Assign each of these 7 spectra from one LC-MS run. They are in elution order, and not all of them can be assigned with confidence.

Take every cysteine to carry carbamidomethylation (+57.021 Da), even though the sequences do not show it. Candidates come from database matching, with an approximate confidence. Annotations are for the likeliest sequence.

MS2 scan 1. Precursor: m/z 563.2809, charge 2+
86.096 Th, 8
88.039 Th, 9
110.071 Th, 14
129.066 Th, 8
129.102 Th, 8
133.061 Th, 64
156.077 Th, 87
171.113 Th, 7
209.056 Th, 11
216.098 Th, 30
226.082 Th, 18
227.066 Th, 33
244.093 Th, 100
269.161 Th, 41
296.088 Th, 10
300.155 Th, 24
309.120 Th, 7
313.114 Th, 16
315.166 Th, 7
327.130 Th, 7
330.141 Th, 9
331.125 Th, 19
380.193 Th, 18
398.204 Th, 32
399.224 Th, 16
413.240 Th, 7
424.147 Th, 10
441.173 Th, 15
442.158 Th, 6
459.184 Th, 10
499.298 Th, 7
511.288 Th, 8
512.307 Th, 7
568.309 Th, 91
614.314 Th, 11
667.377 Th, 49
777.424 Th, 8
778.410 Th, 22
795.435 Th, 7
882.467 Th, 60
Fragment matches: nothing assigned
Suggested sequence: no confident match

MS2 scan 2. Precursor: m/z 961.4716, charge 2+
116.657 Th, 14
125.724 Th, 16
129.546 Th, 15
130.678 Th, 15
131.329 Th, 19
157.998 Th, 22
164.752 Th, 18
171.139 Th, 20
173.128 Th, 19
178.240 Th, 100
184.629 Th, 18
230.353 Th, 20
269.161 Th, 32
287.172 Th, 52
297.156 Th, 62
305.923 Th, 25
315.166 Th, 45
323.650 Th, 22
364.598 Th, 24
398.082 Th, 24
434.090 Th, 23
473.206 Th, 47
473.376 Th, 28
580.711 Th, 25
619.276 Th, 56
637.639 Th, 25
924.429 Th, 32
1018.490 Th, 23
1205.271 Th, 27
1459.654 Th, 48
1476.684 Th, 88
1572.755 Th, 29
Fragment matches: nothing assigned
Suggested sequence: none found

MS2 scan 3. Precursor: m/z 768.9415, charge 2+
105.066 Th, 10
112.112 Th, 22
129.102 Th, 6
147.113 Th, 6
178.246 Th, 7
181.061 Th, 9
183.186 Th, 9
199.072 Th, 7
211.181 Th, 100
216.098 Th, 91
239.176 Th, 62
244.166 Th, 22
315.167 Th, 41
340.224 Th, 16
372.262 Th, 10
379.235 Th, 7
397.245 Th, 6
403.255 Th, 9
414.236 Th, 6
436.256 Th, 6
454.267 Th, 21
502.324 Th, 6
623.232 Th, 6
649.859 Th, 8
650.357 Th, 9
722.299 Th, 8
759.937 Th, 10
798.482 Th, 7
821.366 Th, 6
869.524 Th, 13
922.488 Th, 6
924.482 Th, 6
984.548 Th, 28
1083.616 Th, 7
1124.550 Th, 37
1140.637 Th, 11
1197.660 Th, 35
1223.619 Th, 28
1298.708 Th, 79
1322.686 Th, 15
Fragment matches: nothing assigned
Suggested sequence: unassigned

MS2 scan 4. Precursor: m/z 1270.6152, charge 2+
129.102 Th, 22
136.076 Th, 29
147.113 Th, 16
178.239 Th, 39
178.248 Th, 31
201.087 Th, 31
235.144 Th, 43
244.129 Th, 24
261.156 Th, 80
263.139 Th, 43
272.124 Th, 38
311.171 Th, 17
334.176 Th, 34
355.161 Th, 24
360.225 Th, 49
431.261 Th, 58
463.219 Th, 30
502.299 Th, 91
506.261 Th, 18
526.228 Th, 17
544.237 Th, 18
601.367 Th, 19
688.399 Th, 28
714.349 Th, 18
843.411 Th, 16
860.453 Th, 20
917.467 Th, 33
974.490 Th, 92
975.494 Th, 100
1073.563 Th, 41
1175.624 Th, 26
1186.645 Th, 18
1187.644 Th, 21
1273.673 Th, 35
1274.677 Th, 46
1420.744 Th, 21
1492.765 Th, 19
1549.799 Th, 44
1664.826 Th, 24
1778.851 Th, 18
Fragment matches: nothing assigned
Suggested sequence: unidentified

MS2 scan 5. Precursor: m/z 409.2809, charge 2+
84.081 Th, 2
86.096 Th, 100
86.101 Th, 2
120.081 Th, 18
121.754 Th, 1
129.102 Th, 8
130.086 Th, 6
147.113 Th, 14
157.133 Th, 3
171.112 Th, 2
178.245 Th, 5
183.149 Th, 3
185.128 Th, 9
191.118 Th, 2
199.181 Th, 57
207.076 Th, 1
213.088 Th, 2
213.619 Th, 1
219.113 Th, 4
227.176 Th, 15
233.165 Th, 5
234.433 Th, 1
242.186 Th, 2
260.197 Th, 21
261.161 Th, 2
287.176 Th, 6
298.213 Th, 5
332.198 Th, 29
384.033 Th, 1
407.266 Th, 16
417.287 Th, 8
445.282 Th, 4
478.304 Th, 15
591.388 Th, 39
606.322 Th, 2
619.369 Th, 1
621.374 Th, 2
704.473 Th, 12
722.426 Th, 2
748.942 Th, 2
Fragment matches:
147.113,y1
260.197,y2
407.266,y3
478.304,y4
591.388,y5
704.473,y6
227.176,b2
129.102,y1-H2O
130.086,y1-NH3
242.186,y2-H2O
199.181,a2
157.133,LA-CO internal
185.128,LA internal
191.118,AF-CO internal
219.113,AF internal
233.165,FL-CO internal
261.161,FL internal
298.213,ILA internal
332.198,LAF internal
445.282,ILAF internal
84.081,imm(K-NH3)
86.096,imm(L/I)
120.081,imm(F)
Suggested sequence: IILAFLK
Assignment confidence: 0.98
Theoretical neutral mass: 816.5473 Da

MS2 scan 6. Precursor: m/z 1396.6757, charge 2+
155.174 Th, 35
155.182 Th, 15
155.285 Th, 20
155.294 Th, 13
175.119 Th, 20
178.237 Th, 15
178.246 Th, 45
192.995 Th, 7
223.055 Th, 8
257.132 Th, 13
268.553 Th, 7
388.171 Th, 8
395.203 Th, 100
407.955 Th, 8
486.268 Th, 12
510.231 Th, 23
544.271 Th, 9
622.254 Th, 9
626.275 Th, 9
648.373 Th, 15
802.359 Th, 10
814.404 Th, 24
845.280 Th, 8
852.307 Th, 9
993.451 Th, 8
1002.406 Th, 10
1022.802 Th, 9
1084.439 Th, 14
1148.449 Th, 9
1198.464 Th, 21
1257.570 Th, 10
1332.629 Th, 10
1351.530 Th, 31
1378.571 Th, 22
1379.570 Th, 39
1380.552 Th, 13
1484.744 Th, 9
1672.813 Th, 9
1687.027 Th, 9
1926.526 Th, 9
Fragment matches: nothing assigned
Suggested sequence: unknown

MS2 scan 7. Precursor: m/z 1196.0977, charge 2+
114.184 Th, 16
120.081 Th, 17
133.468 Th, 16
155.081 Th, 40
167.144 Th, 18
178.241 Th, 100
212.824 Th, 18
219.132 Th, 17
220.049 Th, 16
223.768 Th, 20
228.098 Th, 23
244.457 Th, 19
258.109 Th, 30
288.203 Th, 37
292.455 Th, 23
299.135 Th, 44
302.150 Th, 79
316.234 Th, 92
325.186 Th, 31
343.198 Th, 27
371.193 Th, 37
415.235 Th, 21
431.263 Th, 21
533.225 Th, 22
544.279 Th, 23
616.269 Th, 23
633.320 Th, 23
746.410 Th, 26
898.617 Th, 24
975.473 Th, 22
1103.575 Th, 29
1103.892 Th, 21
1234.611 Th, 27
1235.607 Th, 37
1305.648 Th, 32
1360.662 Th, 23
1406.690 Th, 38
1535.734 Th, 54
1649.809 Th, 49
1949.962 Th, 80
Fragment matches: nothing assigned
Suggested sequence: no peptide assigned

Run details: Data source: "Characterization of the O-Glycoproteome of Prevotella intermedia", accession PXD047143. The biological material was derived from Prevotella intermedia ATCC 25611 = DSM 20706. Experimental condition: strain: ATCC 25611. Proteins were proteolysed with trypsin. Instrument: Orbitrap Fusion Lumos (fragmentation by HCD).